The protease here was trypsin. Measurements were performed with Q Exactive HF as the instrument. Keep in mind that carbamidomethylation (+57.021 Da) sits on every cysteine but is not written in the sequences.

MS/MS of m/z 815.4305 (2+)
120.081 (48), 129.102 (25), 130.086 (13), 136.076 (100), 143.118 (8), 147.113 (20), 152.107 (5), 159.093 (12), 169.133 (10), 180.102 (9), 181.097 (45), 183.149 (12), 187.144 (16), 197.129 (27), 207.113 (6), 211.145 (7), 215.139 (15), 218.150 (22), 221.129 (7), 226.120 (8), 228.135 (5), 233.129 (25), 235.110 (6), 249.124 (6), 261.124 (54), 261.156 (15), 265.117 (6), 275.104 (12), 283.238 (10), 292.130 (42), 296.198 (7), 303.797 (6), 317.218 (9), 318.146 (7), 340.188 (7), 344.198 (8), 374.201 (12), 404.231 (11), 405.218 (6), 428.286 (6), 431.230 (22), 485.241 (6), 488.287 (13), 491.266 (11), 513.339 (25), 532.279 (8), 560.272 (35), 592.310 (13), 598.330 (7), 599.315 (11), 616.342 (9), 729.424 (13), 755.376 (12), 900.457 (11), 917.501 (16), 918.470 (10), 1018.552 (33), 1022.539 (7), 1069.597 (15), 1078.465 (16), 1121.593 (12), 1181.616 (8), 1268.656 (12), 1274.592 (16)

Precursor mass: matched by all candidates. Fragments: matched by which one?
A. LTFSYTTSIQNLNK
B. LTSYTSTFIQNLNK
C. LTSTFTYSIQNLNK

It is A, LTFSYTTSIQNLNK.

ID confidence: 0.99
Peak identities: {"120.081": "F immonium", "129.102": "y1-H2O", "130.086": "y1-NH3", "136.076": "Y immonium", "147.113": "y1", "187.144": "a2", "197.129": "b2-H2O", "215.139": "b2", "261.156": "y2", "344.198": "b3-H2O", "431.230": "b4-H2O", "488.287": "y4", "599.315": "y5-NH3", "616.342": "y5", "729.424": "y6", "917.501": "y8", "1018.552": "y9", "1181.616": "y10", "1268.656": "y11"}